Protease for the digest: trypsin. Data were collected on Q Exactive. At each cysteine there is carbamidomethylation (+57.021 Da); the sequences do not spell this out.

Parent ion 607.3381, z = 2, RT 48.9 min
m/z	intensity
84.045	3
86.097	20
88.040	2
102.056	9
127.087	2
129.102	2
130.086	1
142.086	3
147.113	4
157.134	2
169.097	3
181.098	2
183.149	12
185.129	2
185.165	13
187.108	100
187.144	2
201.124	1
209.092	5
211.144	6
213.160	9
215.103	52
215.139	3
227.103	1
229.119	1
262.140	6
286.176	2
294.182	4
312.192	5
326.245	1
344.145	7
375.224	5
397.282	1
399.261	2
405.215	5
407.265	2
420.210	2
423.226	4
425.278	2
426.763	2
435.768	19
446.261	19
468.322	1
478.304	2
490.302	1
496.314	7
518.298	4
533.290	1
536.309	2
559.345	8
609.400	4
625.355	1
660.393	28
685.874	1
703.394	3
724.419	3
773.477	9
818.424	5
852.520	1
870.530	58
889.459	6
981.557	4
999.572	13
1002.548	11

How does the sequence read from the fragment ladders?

Precursor m/z = 607.3381, charge = 2+, neutral mass = 1212.662 Da.

Start at 19.018 (water plus a proton) and follow the y series from the C-terminus:
y1 147.113: +128.095 = K
y2 262.140: +115.027 = D
y3 375.224: +113.084 = L/I
y4 446.261: +71.037 = A
y5 559.345: +113.084 = L/I
y6 660.393: +101.048 = T
y7 773.477: +113.084 = L/I
y8 870.530: +97.053 = P
y9 999.572: +129.042 = E
The last y ion falls 214.10 short of MH+, which corresponds to a mass that would fit D + V

Series: b; read from: N-terminus; start: a proton (1.007):
b2 215.103: +214.096 = a mass that would fit D + V
b3 344.145: +129.042 = E

Putting the steps together: (214.096 Da)EPLTLALDK. This is not a full sequence. Any L could be I.

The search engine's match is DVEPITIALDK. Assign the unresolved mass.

Gap 214.096 -> DV (214.095)
Its calculated mass is 1212.660 Da, and the precursor gives 1212.662.

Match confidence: 99%
Fragment assignments: 84.045 is immonium E-H2O | 86.097 is immonium L/I | 88.040 is a1 | 102.056 is immonium E | 129.102 is y1-H2O | 130.086 is y1-NH3 | 147.113 is y1 | 157.134 is internal-IA-CO | 183.149 is internal-PI-CO | 185.129 is internal-IA | 187.108 is a2 | 187.144 is internal-IT-CO | 201.124 is internal-VE-CO | 209.092 is internal-EP-H2O | 211.144 is internal-PI | 215.103 is b2 | 215.139 is internal-IT | 227.103 is internal-EP | 229.119 is internal-VE | 262.140 is y2 | 286.176 is internal-TIA | 294.182 is internal-PIT-H2O | 312.192 is internal-PIT | 344.145 is b3 | 375.224 is y3 | 399.261 is internal-ITIA | 425.278 is internal-PITI | 426.763 is y8-H2O²⁺ | 435.768 is y8²⁺ | 446.261 is y4 | 496.314 is internal-PITIA | 559.345 is y5 | 609.400 is internal-PITIAL | 660.393 is y6 | 773.477 is y7 | 852.520 is y8-H2O | 870.530 is y8 | 981.557 is y9-H2O | 999.572 is y9
Likely co-fragmented peptide: LVLADGLIDASK (2+, m/z 607.86): 213.160 is b2 | 326.245 is b3 | 397.282 is b4 | 420.210 is y4 | 533.290 is y5 | 703.394 is y7 | 818.424 is y8 | 889.459 is y9 | 1002.548 is y10